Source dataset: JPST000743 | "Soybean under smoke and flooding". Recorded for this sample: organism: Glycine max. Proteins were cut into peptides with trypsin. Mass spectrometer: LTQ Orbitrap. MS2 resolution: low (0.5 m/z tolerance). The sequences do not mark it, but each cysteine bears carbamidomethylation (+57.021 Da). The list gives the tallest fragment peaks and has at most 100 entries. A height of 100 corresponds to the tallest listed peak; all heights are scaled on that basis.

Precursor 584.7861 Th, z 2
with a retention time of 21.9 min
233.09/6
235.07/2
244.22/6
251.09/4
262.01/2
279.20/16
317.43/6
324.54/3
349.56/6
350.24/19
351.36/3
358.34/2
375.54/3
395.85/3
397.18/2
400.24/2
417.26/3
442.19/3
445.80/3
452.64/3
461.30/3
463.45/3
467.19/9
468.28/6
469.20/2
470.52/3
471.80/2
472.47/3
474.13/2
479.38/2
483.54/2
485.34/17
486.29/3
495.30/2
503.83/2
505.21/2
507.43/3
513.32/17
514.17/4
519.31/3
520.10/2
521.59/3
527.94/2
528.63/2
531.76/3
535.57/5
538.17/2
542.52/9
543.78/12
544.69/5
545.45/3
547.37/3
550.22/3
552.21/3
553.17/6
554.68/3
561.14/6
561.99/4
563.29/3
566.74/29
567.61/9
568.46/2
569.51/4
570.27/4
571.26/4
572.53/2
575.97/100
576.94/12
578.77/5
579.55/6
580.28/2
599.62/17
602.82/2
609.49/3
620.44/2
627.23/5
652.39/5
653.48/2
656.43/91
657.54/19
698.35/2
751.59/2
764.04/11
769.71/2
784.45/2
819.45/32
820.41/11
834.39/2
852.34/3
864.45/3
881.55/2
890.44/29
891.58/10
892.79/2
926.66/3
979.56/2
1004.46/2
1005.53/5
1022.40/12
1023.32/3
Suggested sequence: YDAYGGGPAGLK (prob. 0.99)
Theoretical neutral mass: 1167.5560 Da; Error: +1.4 ppm; Share of listed intensity explained: 60%
Assignments:
279.20: b2
317.43: y3
350.24: b3
351.36: b3 M+1
485.34: y5 or a4
495.30: b4-18
513.32: b4
514.17: b4 M+1
542.52: y6
552.21: b5-18
570.27: b5
575.97: prec-18(2+)
599.62: y7
627.23: b6
656.43: y8
657.54: y8 M+1
819.45: y9
820.41: y9 M+1
834.39: b9-18
852.34: b9
890.44: y10
891.58: y10 M+1
1022.40: b11
1023.32: b11 M+1